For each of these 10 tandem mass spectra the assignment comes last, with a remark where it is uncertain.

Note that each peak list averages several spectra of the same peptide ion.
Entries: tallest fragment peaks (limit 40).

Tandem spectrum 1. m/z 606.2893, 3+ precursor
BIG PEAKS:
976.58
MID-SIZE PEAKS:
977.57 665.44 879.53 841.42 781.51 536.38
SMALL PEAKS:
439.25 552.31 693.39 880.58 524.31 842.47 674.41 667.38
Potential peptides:
1. HN[+0.9840]GEIGTMPVDEFITR 0.90
Chemical formula: C78H121N21O27S | Theoretical neutral mass: 1815.8461 Da | Bond coverage: 6 of 15
Ion assignments: 976.58 -> y8+, 977.57 -> y8+ M+1, 665.44 -> y5+, 879.53 -> y7+, 841.42 -> b8+, 536.38 -> y4+, 439.25 -> b4+, 552.31 -> b5+, 693.39 -> b7-NH3+, 880.58 -> y7+ M+1, 524.31 -> a5+, 842.47 -> b8+ M+1

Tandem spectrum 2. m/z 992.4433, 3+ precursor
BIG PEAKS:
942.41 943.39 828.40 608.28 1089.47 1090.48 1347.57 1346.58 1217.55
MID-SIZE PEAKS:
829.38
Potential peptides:
1. GFGFVTM[+15.9949]SSAEEAGAAVEQFN[+0.9840]GYTFQGR 0.50
2. GFGFVTM[+15.9949]SSAEEAGAAVEQ[+0.9840]FNGYTFQGR 0.05
Ion assignments (top candidate): 828.40 -> y7+, 608.28 -> y5+, 1090.48 -> y9+, 1347.57 -> y11+, 829.38 -> y7+ M+1

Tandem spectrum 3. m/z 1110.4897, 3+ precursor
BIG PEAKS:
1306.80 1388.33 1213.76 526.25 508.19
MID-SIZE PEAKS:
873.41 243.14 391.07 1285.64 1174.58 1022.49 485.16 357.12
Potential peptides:
1. GEGFYYDAYYNDQTLNEEHFGIIEN[+0.9840]QAK 0.30
2. GEGFYYDAYYNDQTLNEEHFGIIENQ[+0.9840]AK 0.20
Ion assignments (top candidate): 1306.80 -> y22++, 1388.33 -> y23++, 1213.76 -> y20++, 526.25 -> a5+, 873.41 -> y8+, 391.07 -> b4+, 1022.49 -> b17++

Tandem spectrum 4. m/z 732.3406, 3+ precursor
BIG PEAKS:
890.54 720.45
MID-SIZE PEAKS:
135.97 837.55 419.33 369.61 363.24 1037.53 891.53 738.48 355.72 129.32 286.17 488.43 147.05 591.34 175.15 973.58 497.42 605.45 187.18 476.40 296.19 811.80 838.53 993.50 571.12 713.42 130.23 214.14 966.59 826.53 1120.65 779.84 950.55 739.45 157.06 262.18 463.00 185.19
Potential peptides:
1. GTHSHAFVSSFM[+15.9949]GLDEITDK 0.99
Chemical formula: C95H143N25O33S | Theoretical neutral mass: 2194.0001 Da | Bond coverage: 14 of 19
Ion assignments: 890.54 -> y8+, 720.45 -> y6+, 837.55 -> b8+, 419.33 -> b8++, 369.61 -> b7++, 363.24 -> y3+, 1037.53 -> y9+, 891.53 -> y8+ M+1, 738.48 -> b14++ or b7+, 147.05 -> y1+, 591.34 -> b6+, 497.42 -> b10-H2O++, 605.45 -> y5+, 476.40 -> y4+, 296.19 -> b3+, 993.50 -> b10-H2O+, 571.12 -> b11-H2O++, 713.42 -> y19+++, 950.55 -> y17++, 262.18 -> y2+, 463.00 -> b9++

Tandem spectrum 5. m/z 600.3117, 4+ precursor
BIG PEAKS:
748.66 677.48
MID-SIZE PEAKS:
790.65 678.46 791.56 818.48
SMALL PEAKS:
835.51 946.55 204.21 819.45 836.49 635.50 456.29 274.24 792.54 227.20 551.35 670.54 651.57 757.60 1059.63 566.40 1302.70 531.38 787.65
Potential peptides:
1. GRDVFNEKPPPEELLSASDLGK 0.90
Chemical formula: C105H168N28O36 | Theoretical neutral mass: 2397.2176 Da | Bond coverage: 7 of 21
Ion assignments: 748.66 -> b13++, 677.48 -> y7+, 790.65 -> y8+, 791.56 -> y8+ M+1, 818.48 -> b7+, 946.55 -> b8+, 204.21 -> y2+, 819.45 -> b7+ M+1, 456.29 -> b12+++

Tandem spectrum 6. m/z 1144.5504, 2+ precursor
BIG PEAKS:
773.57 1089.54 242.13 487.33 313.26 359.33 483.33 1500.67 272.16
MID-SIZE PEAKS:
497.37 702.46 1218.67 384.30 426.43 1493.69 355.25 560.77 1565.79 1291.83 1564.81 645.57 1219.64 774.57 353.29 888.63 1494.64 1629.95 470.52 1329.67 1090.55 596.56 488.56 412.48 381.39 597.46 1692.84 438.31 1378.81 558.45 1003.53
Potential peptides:
1. GLAIAAVQAM[+15.9949]QESNDAGSAGASPR 0.99
Chemical formula: C92H154N30O36S | Theoretical neutral mass: 2287.0863 Da | Bond coverage: 17 of 23
Ion assignments: 773.57 -> y9+, 1089.54 -> y12+, 242.13 -> b3+, 487.33 -> y5+, 359.33 -> y3+, 272.16 -> y2+, 497.37 -> b6+, 702.46 -> y8+, 1218.67 -> y13+, 426.43 -> b5+, 1493.69 -> y15+, 355.25 -> b4+, 1565.79 -> y16+ M+1, 1564.81 -> y16+, 645.57 -> y7+, 1219.64 -> y13+ M+1, 774.57 -> y9+ M+1, 888.63 -> y10+, 1494.64 -> y15+ M+1, 470.52 -> y5-NH3+, 1329.67 -> y14-NH3+, 1090.55 -> y12+ M+1, 596.56 -> b7+, 412.48 -> y4-H2O+, 1692.84 -> y17+, 558.45 -> y6+

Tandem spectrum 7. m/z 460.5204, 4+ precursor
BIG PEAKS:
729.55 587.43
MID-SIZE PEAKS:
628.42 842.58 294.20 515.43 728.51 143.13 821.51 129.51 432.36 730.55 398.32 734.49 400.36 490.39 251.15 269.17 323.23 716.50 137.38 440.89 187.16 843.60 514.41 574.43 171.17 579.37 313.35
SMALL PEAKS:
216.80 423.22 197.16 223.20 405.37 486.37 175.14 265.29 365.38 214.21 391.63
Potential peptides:
1. GRVFPNGVAVITLDRPK 0.99
Chemical formula: C83H139N25O22 | Theoretical neutral mass: 1838.0527 Da | Bond coverage: 8 of 16
Ion assignments: 729.55 -> y6+, 628.42 -> y5+, 842.58 -> y7+, 515.43 -> y4+, 728.51 -> b7+, 432.36 -> a4+, 730.55 -> y6+ M+1, 400.36 -> y3+, 490.39 -> b10-H2O++, 440.89 -> b9-H2O++, 843.60 -> y7+ M+1, 313.35 -> b3+, 197.16 -> b2-NH3+, 405.37 -> b8-H2O++, 214.21 -> b2+

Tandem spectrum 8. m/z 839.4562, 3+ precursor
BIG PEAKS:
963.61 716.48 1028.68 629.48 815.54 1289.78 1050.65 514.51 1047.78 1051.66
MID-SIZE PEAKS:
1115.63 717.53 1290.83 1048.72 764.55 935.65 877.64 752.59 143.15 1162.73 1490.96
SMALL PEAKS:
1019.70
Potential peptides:
1. ITALHLDLGINAGISPDVSPLM[+15.9949]PR 0.90
Chemical formula: C111H186N30O34S | Theoretical neutral mass: 2515.3468 Da | Bond coverage: 7 of 23 | Organism: Zea mays
Ion assignments: 716.48 -> y6+, 629.48 -> y5+, 815.54 -> y7+, 1289.78 -> b13+, 514.51 -> y9++ or y4-H2O+, 1047.78 -> b10+, 717.53 -> y6+ M+1, 1290.83 -> b13+ M+1, 1048.72 -> b10+ M+1, 764.55 -> b7+, 935.65 -> b19-H2O++, 877.64 -> b8+, 1162.73 -> b23-H2O++, 1019.70 -> a10+

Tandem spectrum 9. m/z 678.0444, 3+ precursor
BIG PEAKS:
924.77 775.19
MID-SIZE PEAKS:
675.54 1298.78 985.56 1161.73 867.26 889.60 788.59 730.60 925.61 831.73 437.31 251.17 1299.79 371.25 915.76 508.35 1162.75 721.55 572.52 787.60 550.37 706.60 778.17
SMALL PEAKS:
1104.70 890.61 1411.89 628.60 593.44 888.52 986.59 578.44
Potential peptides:
1. IADAIHLHGGSATLSQIVTK 0.99
Chemical formula: C89H150N26O28 | Theoretical neutral mass: 2031.1113 Da | Bond coverage: 12 of 19
Ion assignments: 924.77 -> y18++, 775.19 -> y15++, 675.54 -> y6+, 1298.78 -> y13+, 985.56 -> b10+, 1161.73 -> y12+, 867.26 -> y17++, 889.60 -> y8+, 788.59 -> y7+, 831.73 -> y16++, 1299.79 -> y13+ M+1, 371.25 -> b4+, 915.76 -> y18-H2O++, 1162.75 -> y12+ M+1, 572.52 -> b12++ or y12-H2O++, 706.60 -> y14++, 778.17 -> b16-H2O++, 1104.70 -> y11+, 890.61 -> y8+ M+1, 1411.89 -> y14+, 593.44 -> a6+, 986.59 -> b10+ M+1, 578.44 -> y17+++

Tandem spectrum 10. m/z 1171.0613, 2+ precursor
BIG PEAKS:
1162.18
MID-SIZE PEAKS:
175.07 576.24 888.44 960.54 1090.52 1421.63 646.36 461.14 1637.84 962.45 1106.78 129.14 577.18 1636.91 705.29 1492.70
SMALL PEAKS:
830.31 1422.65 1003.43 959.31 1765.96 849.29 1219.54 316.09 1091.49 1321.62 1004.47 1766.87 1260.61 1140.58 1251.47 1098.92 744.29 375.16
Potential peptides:
1. KGGFADEGSATTESDIEETLKR 0.99
Chemical formula: C97H157N27O40 | Theoretical neutral mass: 2340.1081 Da | Bond coverage: 11 of 21 | Organism: Zea mays
Ion assignments: 1162.18 -> precursor-H2O++, 175.07 -> y1+, 576.24 -> b6+, 888.44 -> y7+, 1090.52 -> y9+, 1421.63 -> y12+, 646.36 -> y5+, 461.14 -> b5+, 1637.84 -> y15+ M+1, 1106.78 -> y21++, 577.18 -> b6+ M+1, 1636.91 -> y15+, 705.29 -> b7+, 1492.70 -> y13+, 1422.65 -> y12+ M+1, 1003.43 -> y8+ or b11-H2O+, 1765.96 -> y16+, 849.29 -> b9+, 1219.54 -> y10+, 1091.49 -> y9+ M+1, 1321.62 -> b14-NH3+, 1766.87 -> y16+ M+1, 1251.47 -> b13+, 744.29 -> b8-H2O+

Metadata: Sampled organism(s): Zea mays. MS2 fragmentation method: HCD. Fragment tolerance: 0.5 m/z.